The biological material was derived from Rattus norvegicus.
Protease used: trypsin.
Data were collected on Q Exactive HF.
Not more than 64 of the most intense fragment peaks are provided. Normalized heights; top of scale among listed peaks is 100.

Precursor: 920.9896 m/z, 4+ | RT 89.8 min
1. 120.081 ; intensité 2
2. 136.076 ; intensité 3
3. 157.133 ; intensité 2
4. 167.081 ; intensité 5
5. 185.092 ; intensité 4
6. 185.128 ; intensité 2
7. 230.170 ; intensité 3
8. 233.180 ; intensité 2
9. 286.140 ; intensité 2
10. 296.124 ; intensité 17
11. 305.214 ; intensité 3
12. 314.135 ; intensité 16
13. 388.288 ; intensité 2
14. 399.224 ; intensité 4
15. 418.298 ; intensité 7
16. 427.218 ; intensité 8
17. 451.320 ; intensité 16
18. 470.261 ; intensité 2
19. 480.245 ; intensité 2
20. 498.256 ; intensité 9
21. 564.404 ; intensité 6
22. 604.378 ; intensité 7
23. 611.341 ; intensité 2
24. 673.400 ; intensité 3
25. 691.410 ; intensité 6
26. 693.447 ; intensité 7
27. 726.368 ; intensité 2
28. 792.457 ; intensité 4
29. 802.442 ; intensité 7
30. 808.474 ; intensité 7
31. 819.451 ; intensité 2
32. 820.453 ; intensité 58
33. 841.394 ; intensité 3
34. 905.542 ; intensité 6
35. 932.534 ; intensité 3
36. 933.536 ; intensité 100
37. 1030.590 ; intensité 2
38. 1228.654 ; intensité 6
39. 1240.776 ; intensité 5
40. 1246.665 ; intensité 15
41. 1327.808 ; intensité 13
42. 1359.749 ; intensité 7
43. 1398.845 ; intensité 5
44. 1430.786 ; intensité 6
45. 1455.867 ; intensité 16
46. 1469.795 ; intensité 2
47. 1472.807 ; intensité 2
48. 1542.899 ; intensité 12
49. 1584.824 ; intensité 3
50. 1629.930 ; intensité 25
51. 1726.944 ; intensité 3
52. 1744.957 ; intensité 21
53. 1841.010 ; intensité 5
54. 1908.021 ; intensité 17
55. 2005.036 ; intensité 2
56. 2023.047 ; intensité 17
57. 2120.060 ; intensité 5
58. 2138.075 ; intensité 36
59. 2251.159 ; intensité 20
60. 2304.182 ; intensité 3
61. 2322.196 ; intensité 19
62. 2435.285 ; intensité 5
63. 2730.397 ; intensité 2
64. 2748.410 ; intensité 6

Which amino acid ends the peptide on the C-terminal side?
Lysine (K)

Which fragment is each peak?
451.320 y1 +K[+304.2071] | 564.404 y2 +I | 693.447 y3 +E | 808.474 y4 +D | 1240.776 y5 +K[+304.2071] | 1327.808 y6 +S | 1398.845 y7 +A | 1455.867 y8 +G | 1542.899 y9 +S | 1629.930 y10 +S | 1744.957 y11 +D | 1908.021 y12 +Y | 2023.047 y13 +D | 2138.075 y14 +D | 2251.159 y15 +I | 2322.196 y16 +A | 2435.285 y17 +I | 2748.410 y20 +PSE | 418.298 b1 +[+304.2071]-L | 604.378 b2 +W | 691.410 b3 +S | 820.453 b4 +E | 933.536 b5 +I | 1030.590 b6 +P | 1246.665 b8 +SE | 1359.749 b9 +I | 1430.786 b10 +A | 1726.944 y11-H2O | 2005.036 y13-H2O | 2120.060 y14-H2O | 2304.182 y16-H2O | 2730.397 y20-H2O | 673.400 b3-H2O | 802.442 b4-H2O | 1228.654 b8-H2O | 792.457 a4 | 905.542 a5 | 157.133 internal IA-CO | 167.081 internal PS-H2O | 185.092 internal PS | 185.128 internal IA | 296.124 internal PSE-H2O | 314.135 internal PSE | 427.218 internal SEIP | 498.256 internal PSEIA | 611.341 internal PSEIAI | 136.076 Y immonium | 305.214 whole tag

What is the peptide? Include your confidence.
[+304.2071]-LWSEIPSEIAIDDYDSSGASK[+304.2071]DEIK[+304.2071] - 0.99

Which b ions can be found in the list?
b1, b2, b3, b4, b5, b6, b8, b9 and b10.

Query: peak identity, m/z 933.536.
The signal at m/z 933.536 corresponds to b5, namely the first 5 residues (LWSEI), charge 1+.

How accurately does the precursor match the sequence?
We calculate m/z 920.9895, so the error is +0.1 ppm.

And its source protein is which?
Inositol 1,4,5-trisphosphate-gated calcium channel ITPR1 (Itpr1, P29994), residues 806 to 830.